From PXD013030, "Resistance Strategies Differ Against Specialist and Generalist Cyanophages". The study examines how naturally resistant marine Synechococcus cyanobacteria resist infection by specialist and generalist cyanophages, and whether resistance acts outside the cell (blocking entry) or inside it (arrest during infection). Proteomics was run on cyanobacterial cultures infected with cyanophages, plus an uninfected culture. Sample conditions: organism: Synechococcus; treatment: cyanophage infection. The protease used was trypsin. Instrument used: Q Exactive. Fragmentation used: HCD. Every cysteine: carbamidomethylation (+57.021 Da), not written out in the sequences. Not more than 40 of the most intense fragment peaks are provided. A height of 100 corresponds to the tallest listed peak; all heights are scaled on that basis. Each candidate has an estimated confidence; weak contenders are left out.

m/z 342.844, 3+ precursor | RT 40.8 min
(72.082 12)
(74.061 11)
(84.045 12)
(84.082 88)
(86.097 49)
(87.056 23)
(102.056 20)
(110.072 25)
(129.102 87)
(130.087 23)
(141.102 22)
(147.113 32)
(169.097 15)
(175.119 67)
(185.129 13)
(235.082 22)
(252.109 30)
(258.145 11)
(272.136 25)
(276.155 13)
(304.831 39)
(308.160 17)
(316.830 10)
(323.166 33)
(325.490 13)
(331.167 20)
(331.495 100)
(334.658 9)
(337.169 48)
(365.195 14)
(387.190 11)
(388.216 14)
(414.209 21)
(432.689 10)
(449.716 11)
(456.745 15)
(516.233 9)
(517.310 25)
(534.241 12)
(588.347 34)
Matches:
* NHIKEEEK, probability 0.90
Modifications: none; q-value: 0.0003; Neutral mass: 1025.510 Da; Stretches of unproven order: none
Peak labels:
(72.082 12) (unassigned)
(74.061 11) (y1^2+)
(84.045 12) (immonium E-H2O)
(84.082 88) (immonium K-NH3)
(86.097 49) (immonium L/I)
(87.056 23) (a1)
(102.056 20) (immonium E)
(110.072 25) (immonium H)
(129.102 87) (y1-H2O)
(130.087 23) (y1-NH3)
(141.102 22) (unassigned)
(147.113 32) (y1)
(169.097 15) (unassigned)
(175.119 67) (unassigned)
(185.129 13) (unassigned)
(235.082 22) (b2-NH3)
(252.109 30) (b2)
(258.145 11) (y2-H2O)
(272.136 25) (unassigned)
(276.155 13) (y2)
(304.831 39) (y7^3+)
(308.160 17) (unassigned)
(316.830 10) (unassigned)
(323.166 33) (unassigned)
(325.490 13) (unassigned)
(331.167 20) (unassigned)
(331.495 100) (unassigned)
(334.658 9) (unassigned)
(337.169 48) (p-NH3^3+)
(365.195 14) (b3)
(387.190 11) (y3-H2O)
(388.216 14) (y6^2+)
(414.209 21) (unassigned)
(432.689 10) (unassigned)
(449.716 11) (unassigned)
(456.745 15) (y7^2+)
(516.233 9) (y4-H2O)
(517.310 25) (unassigned)
(534.241 12) (y4)
(588.347 34) (unassigned)